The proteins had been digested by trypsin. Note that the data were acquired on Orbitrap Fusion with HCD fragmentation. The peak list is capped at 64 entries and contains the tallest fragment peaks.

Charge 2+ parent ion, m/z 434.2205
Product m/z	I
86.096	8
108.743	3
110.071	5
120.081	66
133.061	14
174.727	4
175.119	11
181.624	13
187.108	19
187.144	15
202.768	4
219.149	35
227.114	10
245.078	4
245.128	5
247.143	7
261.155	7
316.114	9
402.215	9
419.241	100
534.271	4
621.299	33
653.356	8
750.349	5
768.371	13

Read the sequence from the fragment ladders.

The neutral mass is 866.426 Da for the 2+ precursor at m/z 434.2205.

y ions, from the C-terminus, starting at water plus a proton (19.018):
y1 175.119: +156.101 = R
y3 419.241: +244.122 = perhaps F + P, or L/I + M (order unknown)
y4 534.271: +115.030 = D
y5 621.299: +87.028 = S
y6 768.371: +147.072 = F
Difference between MH+ and the last y ion: 99.06 = V

What the steps support is VFSD(244.122 Da)R; they leave the rest open.

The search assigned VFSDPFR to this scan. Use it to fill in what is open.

- PF: calculated 244.121, observed 244.122
Calculated mass 866.429 Da; observed 866.426 Da.

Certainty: very high, 99%
Fragment matches:
y1	175.119
y3	419.241
y4	534.271
y5	621.299
y6	768.371
b2	247.143
y3-NH3	402.215
y6-H2O	750.349
a2	219.149
internal PF	245.128
imm(F)	120.081